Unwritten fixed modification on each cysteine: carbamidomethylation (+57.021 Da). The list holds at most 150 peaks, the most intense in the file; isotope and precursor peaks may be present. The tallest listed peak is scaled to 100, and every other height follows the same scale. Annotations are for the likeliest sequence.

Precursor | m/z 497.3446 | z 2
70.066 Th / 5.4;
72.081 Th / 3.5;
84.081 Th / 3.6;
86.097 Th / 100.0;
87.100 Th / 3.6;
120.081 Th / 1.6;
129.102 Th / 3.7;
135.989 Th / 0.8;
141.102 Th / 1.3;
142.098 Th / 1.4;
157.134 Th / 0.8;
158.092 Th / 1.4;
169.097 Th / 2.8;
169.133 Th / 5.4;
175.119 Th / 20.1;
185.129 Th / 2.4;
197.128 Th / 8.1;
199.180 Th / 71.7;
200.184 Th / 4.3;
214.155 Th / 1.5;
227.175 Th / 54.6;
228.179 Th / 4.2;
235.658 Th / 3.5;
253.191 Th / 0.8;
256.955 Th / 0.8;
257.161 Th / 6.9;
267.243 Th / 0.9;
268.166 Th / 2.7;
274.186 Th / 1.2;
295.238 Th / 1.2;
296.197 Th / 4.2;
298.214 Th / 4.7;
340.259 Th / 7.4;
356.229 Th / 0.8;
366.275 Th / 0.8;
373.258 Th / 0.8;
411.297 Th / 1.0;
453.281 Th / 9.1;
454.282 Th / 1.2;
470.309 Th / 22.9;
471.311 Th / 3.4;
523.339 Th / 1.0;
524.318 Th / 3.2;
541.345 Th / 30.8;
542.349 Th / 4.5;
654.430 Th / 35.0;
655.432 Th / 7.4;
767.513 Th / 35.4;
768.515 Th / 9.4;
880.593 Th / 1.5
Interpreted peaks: y1 +R (175.119); y2 +V (274.186); y3 +V (373.258); y4 +P (470.309); y4++ (235.658); y5 +A (541.345); y6 +L (654.430); y7 +I (767.513); y8 +L (880.593); b2 +LL (227.175); b3 +I (340.259); y1-NH3 (158.092); y2-NH3 (257.161); y3-NH3 (356.229); y4-NH3 (453.281); y5-NH3 (524.318); a2 (199.180); int. AP-CO (141.102); int. LA-CO (157.134); int. AP (169.097); int. PV-CO (169.133); int. LA (185.129); int. PV (197.128); int. APV (268.166); int. PVV (296.197); int. ILA (298.214); int. LILA (411.297); imm(P) (70.066); imm(V) (72.081); imm(L/I) (86.097); imm(L/I) iso1 (87.100); a2 iso1 (200.184); b2 iso1 (228.179); y4-NH3 iso1 (454.282); y4 iso1 (471.311); y5 iso1 (542.349); y6 iso1 (655.432); y7 iso1 (768.515)
What it could be:
1. LLILAPVVR, 99%
Calculated mass: 992.6746 Da
Explained intensity: 96%
Backbone bonds with an ion: 8 of 8
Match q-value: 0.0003
Protein: UvrABC system protein A (uvrA, A0A1I7N2N1)

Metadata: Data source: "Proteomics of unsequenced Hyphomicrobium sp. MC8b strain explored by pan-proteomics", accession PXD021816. Organism of origin: Hyphomicrobium sp. MC8b. Sample conditions: strain: MC8b; material: cells; medium: mineral minimal medium; time: exponential phase; genome: PRJEB40967. Enzyme used for proteolysis: trypsin. Mass spectrometer used: Q Exactive HF.